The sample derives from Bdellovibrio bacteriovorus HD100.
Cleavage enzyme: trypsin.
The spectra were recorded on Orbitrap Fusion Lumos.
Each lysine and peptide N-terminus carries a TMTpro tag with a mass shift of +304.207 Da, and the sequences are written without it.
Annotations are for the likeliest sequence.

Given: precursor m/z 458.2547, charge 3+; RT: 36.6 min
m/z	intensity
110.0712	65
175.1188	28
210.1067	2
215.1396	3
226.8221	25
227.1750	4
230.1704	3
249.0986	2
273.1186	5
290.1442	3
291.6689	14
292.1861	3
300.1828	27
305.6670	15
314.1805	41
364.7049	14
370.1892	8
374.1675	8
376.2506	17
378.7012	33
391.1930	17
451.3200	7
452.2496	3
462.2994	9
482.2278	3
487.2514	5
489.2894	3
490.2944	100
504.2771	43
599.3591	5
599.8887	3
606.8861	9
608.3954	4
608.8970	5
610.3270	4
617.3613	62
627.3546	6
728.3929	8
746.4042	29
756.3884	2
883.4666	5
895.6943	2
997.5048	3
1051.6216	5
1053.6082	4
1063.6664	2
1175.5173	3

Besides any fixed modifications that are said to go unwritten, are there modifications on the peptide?
No reportable modification.

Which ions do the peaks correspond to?
imm(H) 110.0712; y1 175.1188; internal LT 215.1396; internal IL 227.1750; y2-NH3 273.1186; y2 290.1442; y5-H2O 2+ 300.1828; b3-NH3 2+ 305.6670; b3 2+ 314.1805; b4-NH3 2+ 370.1892; y3-NH3 374.1675; b1 376.2506; b4 2+ 378.7012; y3 391.1930; precursor-H2O 3+ 452.2496; a2 462.2994; y4-NH3 487.2514; b2 490.2944; y4 504.2771; a3 599.3591; b3-NH3 610.3270; y5 617.3613; b3 627.3546; y6-H2O 728.3929; y6 746.4042; b4 756.3884; y7 883.4666; y8 997.5048

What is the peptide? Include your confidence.
ANHEILTDR (0.99)

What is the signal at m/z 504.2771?
At m/z 504.2771: y4, corresponding to the last 4 residues (LTDR), charge 1+.

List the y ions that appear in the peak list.
y1, y2, y3, y4, y5, y6, y7 and y8.

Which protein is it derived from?
Restriction endonuclease type I HsdR N-terminal domain-containing protein (Bd2673, Q6MJU5), residues 221 to 229.